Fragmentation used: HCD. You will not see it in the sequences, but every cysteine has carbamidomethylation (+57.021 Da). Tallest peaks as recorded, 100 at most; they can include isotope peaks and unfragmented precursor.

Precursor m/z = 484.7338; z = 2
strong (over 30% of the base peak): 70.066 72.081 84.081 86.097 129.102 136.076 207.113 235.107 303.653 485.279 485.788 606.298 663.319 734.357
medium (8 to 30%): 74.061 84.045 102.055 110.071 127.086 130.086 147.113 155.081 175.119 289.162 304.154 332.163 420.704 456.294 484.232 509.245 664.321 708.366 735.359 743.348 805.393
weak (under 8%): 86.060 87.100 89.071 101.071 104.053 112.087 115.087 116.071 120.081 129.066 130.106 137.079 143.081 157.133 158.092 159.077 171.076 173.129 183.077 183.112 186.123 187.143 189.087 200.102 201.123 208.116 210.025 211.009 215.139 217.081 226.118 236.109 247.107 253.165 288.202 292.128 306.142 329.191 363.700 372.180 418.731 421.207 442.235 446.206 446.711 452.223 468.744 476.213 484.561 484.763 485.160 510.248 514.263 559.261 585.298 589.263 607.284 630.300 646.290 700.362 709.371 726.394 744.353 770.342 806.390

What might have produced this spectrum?
1) YAAGPGYGGR (confidence 0.99)

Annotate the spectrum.
70.066 = immonium P, 101.071 = int AG-28, 112.087 = immonium R-17, 115.087 = int AA-28, 127.086 = int GP-28, 129.066 = int AG, 136.076 = immonium Y, 137.079 = immonium Y iso1, 143.081 = int AA, 155.081 = int GP, 158.092 = y1-17, 175.119 = y1, 200.102 = int AAG, 207.113 = a2, 208.116 = a2 iso1, 226.118 = int AGP, 235.107 = b2, 236.109 = b2 iso1, 289.162 = y3, 303.653 = y6^2+, 304.154 = y6^2+ iso1, 306.142 = b3, 332.163 = y7^2+, 452.223 = y4, 509.245 = y5, 510.248 = y5 iso1, 606.298 = y6, 646.290 = y7-17, 663.319 = y7, 664.321 = y7 iso1, 734.357 = y8, 735.359 = y8 iso1, 805.393 = y9, 806.390 = y9 iso1

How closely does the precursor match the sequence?
The error is +1.9 ppm relative to the theoretical m/z of 484.7329.

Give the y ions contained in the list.
y1, y3, y4, y5, y6, y7, y8 and y9.

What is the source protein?
Lipoma-preferred partner (LPP, Q93052), residues 301 to 310.

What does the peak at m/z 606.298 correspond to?
The identity of the m/z 606.298 peak is y6: the last 6 residues (PGYGGR), charge 1+.